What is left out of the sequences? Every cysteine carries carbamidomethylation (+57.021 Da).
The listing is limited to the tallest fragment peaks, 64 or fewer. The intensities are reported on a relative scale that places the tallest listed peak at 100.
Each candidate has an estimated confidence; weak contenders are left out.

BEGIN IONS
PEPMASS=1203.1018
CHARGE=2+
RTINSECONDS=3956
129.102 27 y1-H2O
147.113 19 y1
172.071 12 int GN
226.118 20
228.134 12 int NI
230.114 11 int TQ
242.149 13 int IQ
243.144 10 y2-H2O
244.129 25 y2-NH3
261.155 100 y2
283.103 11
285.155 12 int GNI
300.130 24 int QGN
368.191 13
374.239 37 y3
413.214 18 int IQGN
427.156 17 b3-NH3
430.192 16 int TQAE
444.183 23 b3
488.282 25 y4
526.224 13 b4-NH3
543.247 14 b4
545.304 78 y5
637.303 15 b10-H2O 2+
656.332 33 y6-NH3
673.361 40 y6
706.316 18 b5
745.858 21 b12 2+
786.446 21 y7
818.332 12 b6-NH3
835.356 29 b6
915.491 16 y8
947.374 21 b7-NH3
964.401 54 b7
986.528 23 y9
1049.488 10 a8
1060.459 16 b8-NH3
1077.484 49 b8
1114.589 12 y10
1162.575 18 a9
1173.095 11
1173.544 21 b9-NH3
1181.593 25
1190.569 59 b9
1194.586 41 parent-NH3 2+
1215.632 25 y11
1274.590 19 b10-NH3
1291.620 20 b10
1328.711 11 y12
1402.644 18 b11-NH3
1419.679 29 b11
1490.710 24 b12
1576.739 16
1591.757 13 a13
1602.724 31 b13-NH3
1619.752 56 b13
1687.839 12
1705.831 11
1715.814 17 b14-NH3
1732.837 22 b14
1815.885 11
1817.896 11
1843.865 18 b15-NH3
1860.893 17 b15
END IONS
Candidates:
1. [Carbamyl]-ERDVYEELLTQAEIQGNINK - very high
Modifications: carbamylation on the N-terminus
Elemental formula: C102H165N29O38
Monoisotopic mass: 2404.1870 Da
Share of listed intensity explained: 91%
Source protein: Ras GTPase-activating-like protein IQGAP1 (IQGAP1, P46940)
Position in protein: 283-302

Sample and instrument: Sample organism: Homo sapiens. Conditions of this sample: clinical group: histologically normal; time: adult; material: CD4+ T cells; extract: basic reversed-phase peptide fractionation; method: basic reversed-phase fractionation, LTQ Orbitrap Elite; fraction: 04. For digestion, trypsin was used. How were the ions fragmented? By HCD.